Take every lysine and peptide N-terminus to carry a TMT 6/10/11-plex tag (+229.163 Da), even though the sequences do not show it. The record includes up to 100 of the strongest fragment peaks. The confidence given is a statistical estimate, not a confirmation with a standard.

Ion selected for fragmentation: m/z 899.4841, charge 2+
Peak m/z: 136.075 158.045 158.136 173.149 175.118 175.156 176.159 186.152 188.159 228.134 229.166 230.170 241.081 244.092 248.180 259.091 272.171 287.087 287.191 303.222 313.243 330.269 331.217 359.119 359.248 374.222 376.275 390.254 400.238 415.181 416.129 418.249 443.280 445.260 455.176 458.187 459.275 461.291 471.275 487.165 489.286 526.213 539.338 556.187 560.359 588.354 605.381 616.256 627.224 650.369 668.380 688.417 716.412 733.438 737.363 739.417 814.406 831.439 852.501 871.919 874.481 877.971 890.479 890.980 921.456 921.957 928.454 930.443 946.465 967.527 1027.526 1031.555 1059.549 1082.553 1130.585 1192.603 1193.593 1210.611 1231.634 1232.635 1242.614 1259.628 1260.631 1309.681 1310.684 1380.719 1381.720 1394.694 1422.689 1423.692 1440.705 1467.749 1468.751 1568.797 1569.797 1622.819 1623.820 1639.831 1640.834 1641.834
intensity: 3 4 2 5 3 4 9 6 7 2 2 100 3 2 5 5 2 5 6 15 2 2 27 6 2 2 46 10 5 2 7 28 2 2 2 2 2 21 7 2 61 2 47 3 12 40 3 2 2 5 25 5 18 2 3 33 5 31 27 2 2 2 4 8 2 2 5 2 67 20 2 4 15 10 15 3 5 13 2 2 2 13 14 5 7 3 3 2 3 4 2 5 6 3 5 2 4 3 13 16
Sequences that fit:
#1 TSAVQDDIAEYK - very high
Chemical formula: C73[13C]8H130N16[15N]2O27; Precursor error: -1.4 ppm; Backbone bonds with an ion: 11 of 11; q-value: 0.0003; Observed mass: 1796.954 Da
Ions assigned: 136.075 is Imm-Y, 228.134 is VQ internal, 230.170 is whole tag, 244.092 is QD internal, 303.222 is a1, 331.217 is b1, 359.119 is QDD internal, 359.248 is y1-NH3, 376.275 is y1, 390.254 is a2, 400.238 is b2-H2O, 415.181 is DDIA internal, 418.249 is b2, 458.187 is VQDD internal, 461.291 is a3, 471.275 is b3-H2O, 489.286 is b3, 539.338 is y2, 560.359 is a4, 588.354 is b4, 650.369 is y3-H2O, 668.380 is y3, 688.417 is a5, 716.412 is b5, 739.417 is y4, 814.406 is b6-NH3, 831.439 is b6, 852.501 is y5, 890.479 is p-H2O^2+, 928.454 is b7-H2O, 946.465 is b7, 967.527 is y6, 1031.555 is a8, 1059.549 is b8, 1082.553 is y7, 1130.585 is b9, 1192.603 is y8-H2O, 1193.593 is y8-NH3, 1210.611 is y8, 1231.634 is a10, 1232.635 is a10 M+1, 1259.628 is b10, 1260.631 is b10 M+1, 1309.681 is y9, 1310.684 is y9 M+1, 1380.719 is y10, 1381.720 is y10 M+1, 1394.694 is a11, 1422.689 is b11, 1423.692 is b11 M+1, 1467.749 is y11, 1468.751 is y11 M+1

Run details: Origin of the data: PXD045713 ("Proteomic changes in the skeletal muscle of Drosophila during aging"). The specimen is from Drosophila melanogaster. Recorded for this sample: run type: fraction series; strain: w1118; material: thorax (skeletal muscle), male; mixed conditions: age 1 week and 8 weeks; fraction: 4. Proteolysis was carried out with trypsin. Fragmentation was carried out by HCD, with Orbitrap Fusion as the instrument.